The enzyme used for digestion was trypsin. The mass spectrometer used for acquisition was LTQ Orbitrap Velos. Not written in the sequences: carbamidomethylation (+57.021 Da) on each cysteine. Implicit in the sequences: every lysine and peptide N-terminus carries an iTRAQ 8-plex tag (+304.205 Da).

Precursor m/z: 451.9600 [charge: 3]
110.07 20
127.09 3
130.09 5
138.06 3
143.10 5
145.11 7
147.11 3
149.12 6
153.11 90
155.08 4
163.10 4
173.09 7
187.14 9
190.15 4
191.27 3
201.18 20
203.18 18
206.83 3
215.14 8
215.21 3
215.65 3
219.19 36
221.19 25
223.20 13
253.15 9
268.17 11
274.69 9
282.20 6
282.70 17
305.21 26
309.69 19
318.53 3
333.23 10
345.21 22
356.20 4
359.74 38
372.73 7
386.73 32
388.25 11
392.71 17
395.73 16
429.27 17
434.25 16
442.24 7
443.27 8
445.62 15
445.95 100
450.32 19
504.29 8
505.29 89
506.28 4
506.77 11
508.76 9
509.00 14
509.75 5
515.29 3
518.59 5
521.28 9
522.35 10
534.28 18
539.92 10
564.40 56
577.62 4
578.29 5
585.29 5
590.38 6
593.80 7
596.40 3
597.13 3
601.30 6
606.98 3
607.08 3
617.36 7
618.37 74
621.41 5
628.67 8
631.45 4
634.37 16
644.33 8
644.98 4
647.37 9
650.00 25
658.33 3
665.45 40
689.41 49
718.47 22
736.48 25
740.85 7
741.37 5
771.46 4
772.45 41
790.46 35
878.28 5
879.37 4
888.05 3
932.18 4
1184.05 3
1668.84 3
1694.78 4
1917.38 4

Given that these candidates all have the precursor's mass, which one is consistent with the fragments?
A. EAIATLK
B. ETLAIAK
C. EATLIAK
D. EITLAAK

EAIATLK, listed as A. Matched b and y ions by option: 10 for A, 2 for B, 3 for C and 2 for D.

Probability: 0.98
Peak labels:
y2	564.40
y2^2	282.70
y3	665.45
y3^2	333.23
y4	736.48
b1	434.25
b2	505.29
b3	618.37
b4	689.41
b5	790.46
y4-H2O	718.47
y4-H2O^2	359.74
b5-H2O	772.45
a3	590.38
p-H2O^3	445.95
internal-AT-H2O	155.08
internal-AT	173.09
internal-TL-CO	187.14
internal-TL	215.14
whole tag	305.21